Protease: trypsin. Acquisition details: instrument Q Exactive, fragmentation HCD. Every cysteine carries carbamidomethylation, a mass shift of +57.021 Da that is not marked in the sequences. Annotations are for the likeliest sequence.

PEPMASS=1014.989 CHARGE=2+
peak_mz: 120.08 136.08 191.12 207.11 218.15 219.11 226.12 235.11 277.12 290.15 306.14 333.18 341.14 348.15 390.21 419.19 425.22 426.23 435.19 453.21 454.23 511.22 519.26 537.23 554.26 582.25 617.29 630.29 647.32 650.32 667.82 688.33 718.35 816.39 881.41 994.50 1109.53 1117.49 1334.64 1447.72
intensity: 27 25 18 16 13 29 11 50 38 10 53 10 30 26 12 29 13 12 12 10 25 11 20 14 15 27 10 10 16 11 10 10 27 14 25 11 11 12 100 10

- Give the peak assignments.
  120.08 is immonium F, 136.08 is immonium Y, 191.12 is int(AF-CO), 207.11 is a2, 218.15 is y2, 219.11 is int(AF), 226.12 is int(PQ), 235.11 is b2, 277.12 is int(FE), 290.15 is int(AAF), 306.14 is b3, 333.18 is y3, 341.14 is int(PQD), 348.15 is int(AFE), 419.19 is int(AAFE), 425.22 is a4, 453.21 is b4, 454.23 is int(IPQD), 519.26 is y4, 554.26 is a5, 582.25 is b5, 617.29 is int(PQDIY), 630.29 is y5-NH3, 647.32 is y5, 667.82 is y11++, 688.33 is int(PQDIYA), 718.35 is y6, 881.41 is y7, 994.50 is y8, 1109.53 is y9, 1334.64 is y11, 1447.72 is y12

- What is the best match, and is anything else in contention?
  1) YAAFEIPQDIYAQWDAK: 99%

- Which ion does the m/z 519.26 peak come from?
  For m/z 519.26, the assignment is y4: the last 4 residues (WDAK), charge 1+.

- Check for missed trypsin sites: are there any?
  The peptide contains none.

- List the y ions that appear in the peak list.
  y2, y3, y4, y5, y6, y7, y8, y9, y11 and y12.

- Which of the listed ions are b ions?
  b2, b3, b4 and b5.